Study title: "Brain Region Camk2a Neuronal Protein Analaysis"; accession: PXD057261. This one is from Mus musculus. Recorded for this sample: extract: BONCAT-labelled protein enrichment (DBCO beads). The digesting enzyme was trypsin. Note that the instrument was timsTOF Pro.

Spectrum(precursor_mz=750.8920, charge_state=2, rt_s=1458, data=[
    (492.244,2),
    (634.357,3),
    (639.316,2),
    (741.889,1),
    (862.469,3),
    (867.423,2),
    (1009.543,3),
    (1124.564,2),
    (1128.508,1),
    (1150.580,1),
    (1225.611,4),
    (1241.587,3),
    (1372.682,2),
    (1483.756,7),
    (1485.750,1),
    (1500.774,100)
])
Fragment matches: y5 at 634.36 | y7 +ID at 862.47 | y8 +F at 1009.54 | y9 +D at 1124.56 | y10 +T at 1225.61 | y11 +F at 1372.68 | b4 at 492.24 | b5 +F at 639.32 | b7 +ID at 867.42 | b9 +TC[Carbamidomethyl] at 1128.51 | b10 +L at 1241.59 | precursor-18^2+ at 741.89 | precursor at 1500.77
Sequence: KFTDFIDTC[Carbamidomethyl]LIK (0.99)
Molecular formula: C69H109N15O20S; Calculated monoisotopic mass: 1499.7694 Da; Error: +0.0 ppm; Matched intensity: 93%; Bond coverage: 8 of 11; From protein: Misshapen-like kinase 1 (Mink1, Q9JM52); Position in protein: 261-272; Measured neutral mass: 1499.769 Da; Residues whose order the peaks leave open: I6-D7, T8-C9, I11-K12